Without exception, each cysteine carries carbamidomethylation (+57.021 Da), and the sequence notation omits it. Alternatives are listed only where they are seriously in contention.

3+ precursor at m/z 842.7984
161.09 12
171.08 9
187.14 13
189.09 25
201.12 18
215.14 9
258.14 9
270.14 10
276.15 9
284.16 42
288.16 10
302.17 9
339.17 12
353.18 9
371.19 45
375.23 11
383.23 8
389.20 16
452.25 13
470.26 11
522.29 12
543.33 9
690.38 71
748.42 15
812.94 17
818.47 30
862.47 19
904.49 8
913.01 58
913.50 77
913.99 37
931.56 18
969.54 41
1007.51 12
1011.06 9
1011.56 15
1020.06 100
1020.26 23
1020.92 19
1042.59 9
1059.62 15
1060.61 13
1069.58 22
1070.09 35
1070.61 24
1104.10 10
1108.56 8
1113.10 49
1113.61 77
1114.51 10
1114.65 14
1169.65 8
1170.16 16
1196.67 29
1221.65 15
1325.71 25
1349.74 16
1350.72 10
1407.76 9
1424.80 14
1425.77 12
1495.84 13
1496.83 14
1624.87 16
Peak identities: 161.09 is a2 | 171.08 is b2-H2O | 187.14 is int TI-CO | 189.09 is b2 | 201.12 is int IS | 215.14 is int TI | 258.14 is y2-H2O | 270.14 is int SVT-H2O | 276.15 is y2 | 284.16 is b3-H2O | 288.16 is int SVT | 302.17 is b3 | 371.19 is b4-H2O | 375.23 is y3 | 389.20 is b4 | 470.26 is b5-H2O | 522.29 is y4 | 690.38 is y6 | 748.42 is y13²⁺ | 812.94 is y14²⁺ | 818.47 is y7 | 862.47 is y15²⁺ | 904.49 is y16-NH3²⁺ | 913.01 is y16²⁺ | 931.56 is y8 | 969.54 is y17²⁺ | 1011.06 is y18-H2O²⁺ | 1011.56 is y18-NH3²⁺ | 1020.06 is y18²⁺ | 1042.59 is y9-NH3 | 1059.62 is y9 | 1060.61 is y19-H2O²⁺ | 1069.58 is y19²⁺ | 1070.09 is y19²⁺ 13C | 1104.10 is y20-H2O²⁺ | 1113.10 is y20²⁺ | 1113.61 is y20²⁺ 13C | 1169.65 is y21²⁺ | 1170.16 is y21²⁺ 13C | 1196.67 is y10 | 1325.71 is y11 | 1407.76 is y12-NH3 | 1424.80 is y12 | 1495.84 is y13 | 1496.83 is y13 13C | 1624.87 is y14
Peptide candidates:
  STISVTLTVEAVEHQIKPAFVEK 99%
Elemental formula: C114H188N28O36
Calculated monoisotopic mass: 2525.3741 Da
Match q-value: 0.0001
Protein: Titin (Ttn, A2ASS6)
Species: Mus musculus

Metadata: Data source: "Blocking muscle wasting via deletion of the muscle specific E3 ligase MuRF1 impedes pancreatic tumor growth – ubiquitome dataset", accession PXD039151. The sample comes from Mus musculus. Sample details: material: tibialis anterior muscle (pooled); extract: diGly (K-ε-GG) ubiquitin remnant peptide enrichment. Proteins were digested with trypsin. Mass spectrometer: Orbitrap Fusion Lumos. Fragmentation method: HCD.